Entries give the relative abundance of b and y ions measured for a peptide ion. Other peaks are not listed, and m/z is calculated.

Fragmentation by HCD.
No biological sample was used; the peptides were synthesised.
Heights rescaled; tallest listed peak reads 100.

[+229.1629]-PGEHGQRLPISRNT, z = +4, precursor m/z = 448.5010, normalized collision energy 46
120.066|7[y1] 325.677|13[b4++]
327.223|5[b1] 331.181|28[b7+++]
354.187|8[b5++] 384.244|82[b2]
390.210|3[y3] 418.217|11[b6++]
477.242|26[y4] 496.267|16[b7++]
513.287|100[b3] 552.809|6[b8++]
571.325|11[y10++] 590.326|13[y5]
650.346|6[b4] 687.378|30[y6]
800.462|6[y7]

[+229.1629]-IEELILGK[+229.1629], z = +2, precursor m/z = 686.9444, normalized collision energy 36
343.254|55[b1] 376.276|28[y1]
433.297|94[y2] 472.297|47[b2]
546.381|93[y3] 601.339|94[b3]
659.465|51[y4] 714.424|100[b4]
772.549|34[y5] 827.508|88[b5]
901.592|30[y6] 940.592|47[b6]
997.613|12[b7] 1030.635|48[y7]

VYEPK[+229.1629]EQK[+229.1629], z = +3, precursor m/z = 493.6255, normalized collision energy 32
263.139|18[b2] 317.192|2[y3++]
376.276|13[y1] 392.182|3[b3]
495.821|6[y4++] 504.334|6[y2]
544.347|100[y5++] 608.869|41[y6++]
633.377|3[y3] 690.400|16[y7++]

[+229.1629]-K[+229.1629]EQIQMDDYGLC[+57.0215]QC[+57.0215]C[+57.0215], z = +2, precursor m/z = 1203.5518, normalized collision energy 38
179.048|38[y1] 339.079|45[y2]
467.138|6[y3] 587.428|26[b1]
627.168|5[y4] 666.373|39[b7++]
716.471|25[b2] 723.887|100[b8++]
805.418|21[b9++] 833.929|49[b10++]
844.529|41[b3] 890.471|10[b11++]
957.613|23[b4] 1085.672|26[b5]
1216.712|6[b6] 1331.739|11[b7]
1446.766|19[b8] 1666.851|6[b10]

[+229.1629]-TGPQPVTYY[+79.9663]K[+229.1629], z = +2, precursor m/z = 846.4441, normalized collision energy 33
331.218|59[b1] 376.276|39[y1]
388.239|45[b2] 485.292|4[b3]
540.272|10[y6++] 613.351|100[b4]
619.305|23[y2] 652.828|5[y8++]
681.339|9[y9++] 710.403|4[b5]
782.369|27[y3] 809.472|44[b6]
883.416|62[y4] 910.520|17[b7]
982.485|4[y5] 1073.583|8[b8]
1079.538|78[y6] 1304.649|15[y8]
1316.613|6[b9] 1361.670|21[y9]